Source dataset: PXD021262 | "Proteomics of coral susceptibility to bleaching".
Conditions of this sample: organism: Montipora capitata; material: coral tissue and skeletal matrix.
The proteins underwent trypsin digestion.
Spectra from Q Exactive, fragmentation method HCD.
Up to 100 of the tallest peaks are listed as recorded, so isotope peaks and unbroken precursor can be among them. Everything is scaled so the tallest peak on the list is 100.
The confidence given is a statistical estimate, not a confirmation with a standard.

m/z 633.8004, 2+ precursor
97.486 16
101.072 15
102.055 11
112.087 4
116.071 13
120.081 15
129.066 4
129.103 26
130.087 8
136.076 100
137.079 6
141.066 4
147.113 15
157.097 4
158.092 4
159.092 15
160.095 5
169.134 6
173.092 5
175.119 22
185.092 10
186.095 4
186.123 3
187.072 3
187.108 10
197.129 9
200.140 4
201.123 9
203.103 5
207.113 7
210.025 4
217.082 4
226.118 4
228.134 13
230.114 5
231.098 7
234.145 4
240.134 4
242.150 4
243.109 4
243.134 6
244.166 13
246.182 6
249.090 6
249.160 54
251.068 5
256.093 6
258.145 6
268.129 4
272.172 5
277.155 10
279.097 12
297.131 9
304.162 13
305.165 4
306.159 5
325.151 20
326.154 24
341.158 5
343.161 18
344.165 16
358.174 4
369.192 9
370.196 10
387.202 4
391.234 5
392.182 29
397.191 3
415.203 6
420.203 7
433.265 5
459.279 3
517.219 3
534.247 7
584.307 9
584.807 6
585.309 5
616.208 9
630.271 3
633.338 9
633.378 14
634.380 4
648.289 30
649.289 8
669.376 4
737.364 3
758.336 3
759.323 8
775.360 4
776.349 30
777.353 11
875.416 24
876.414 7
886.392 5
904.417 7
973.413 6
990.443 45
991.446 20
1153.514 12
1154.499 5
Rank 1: LYDVQNNNMR
How sure: very strong
PTMs: none; Chemical formula: C52H83N17O18S; Calculated monoisotopic mass: 1265.5823 Da; Explained intensity: 50%; Bond coverage: 9 of 9; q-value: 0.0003; Neutral mass: 1265.586 Da; Order not shown by the fragments: none
Fragment matches: {"101.072": "immonium Q", "112.087": "immonium R-NH3", "136.076": "immonium Y", "137.079": "immonium Y isotope", "158.092": "y1-NH3", "175.119": "y1", "200.140": "internal VQ-CO", "228.134": "internal VQ", "243.109": "internal QN", "249.160": "a2", "277.155": "b2", "279.097": "internal YD", "306.159": "y2", "343.161": "internal DVQ", "392.182": "b3", "420.203": "y3", "517.219": "y4-NH3", "534.247": "y4", "648.289": "y5", "649.289": "y5 isotope", "759.323": "y6-NH3", "776.349": "y6", "777.353": "y6 isotope", "875.416": "y7", "876.414": "y7 isotope", "973.413": "y8-NH3", "990.443": "y8", "991.446": "y8 isotope", "1153.514": "y9"}